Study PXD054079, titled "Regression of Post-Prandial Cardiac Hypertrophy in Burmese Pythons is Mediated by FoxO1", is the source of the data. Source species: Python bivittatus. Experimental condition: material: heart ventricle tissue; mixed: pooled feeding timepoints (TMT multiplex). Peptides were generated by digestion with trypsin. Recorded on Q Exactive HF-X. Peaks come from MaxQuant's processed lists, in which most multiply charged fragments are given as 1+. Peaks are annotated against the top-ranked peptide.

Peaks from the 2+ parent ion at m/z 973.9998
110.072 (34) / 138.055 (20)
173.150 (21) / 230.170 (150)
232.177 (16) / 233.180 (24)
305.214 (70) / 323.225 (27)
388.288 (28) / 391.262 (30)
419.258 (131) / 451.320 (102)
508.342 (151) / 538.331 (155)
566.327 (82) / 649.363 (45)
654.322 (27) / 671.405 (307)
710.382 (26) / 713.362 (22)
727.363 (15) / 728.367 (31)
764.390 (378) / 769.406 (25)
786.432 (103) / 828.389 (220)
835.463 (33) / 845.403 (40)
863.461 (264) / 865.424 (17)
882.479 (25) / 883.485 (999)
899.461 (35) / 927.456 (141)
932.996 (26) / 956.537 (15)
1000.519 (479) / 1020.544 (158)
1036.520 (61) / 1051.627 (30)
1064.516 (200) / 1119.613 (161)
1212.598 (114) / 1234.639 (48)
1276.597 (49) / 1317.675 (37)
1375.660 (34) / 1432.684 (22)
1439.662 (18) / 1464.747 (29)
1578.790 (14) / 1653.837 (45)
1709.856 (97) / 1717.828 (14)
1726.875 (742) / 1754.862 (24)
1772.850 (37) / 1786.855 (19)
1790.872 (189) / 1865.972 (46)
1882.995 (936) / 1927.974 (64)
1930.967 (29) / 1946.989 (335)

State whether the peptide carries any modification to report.
Yes; a TMTpro tag on the N-terminus, oxidation on M3 and a TMTpro tag on K11.

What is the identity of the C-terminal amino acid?
The residue is lysine (K).

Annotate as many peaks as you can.
451.32 -> y1 +K[+304.2071], 508.34 -> y2 +G, 671.41 -> y3 +Y, 786.43 -> y4 +D, 883.49 -> y5 +P, 1020.54 -> y6 +H, 1119.61 -> y7 +V, 1234.64 -> y8 +D, 419.26 -> b1 +[+304.2071]-N, 566.33 -> b2 +F, 713.36 -> b3 +M[+15.9949], 828.39 -> b4 +D, 927.46 -> b5 +V, 1064.52 -> b6 +H, 1276.60 -> b8 +PD, 1439.66 -> b9 +Y, 769.41 -> y4-NH3, 1317.68 -> y9-CH4SO, 1464.75 -> y10-CH4SO, 649.36 -> b3-CH4SO, 764.39 -> b4-CH4SO, 863.46 -> b5-CH4SO, 1000.52 -> b6-CH4SO, 1212.60 -> b8-CH4SO, 1375.66 -> b9-CH4SO, 1432.68 -> b10-CH4SO, 391.26 -> a1, 538.33 -> a2, 899.46 -> a5, 1036.52 -> a6, 1946.99 -> p, 110.07 -> imm(H), 305.21 -> tag ion

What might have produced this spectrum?
- [+304.2071]-NFM[+15.9949]DVHPDYGK[+304.2071], 0.99

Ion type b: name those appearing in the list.
b1, b2, b3, b4, b5, b6, b8 and b9.

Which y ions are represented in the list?
y1, y2, y3, y4, y5, y6, y7 and y8.

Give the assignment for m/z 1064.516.
Ion: b6. m/z: 1064.516. Corresponds to the first 6 residues (NFMDVH), charge 1+.

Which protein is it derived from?
Catalase (CAT, A0A9F2WGG4), residues 481 to 491.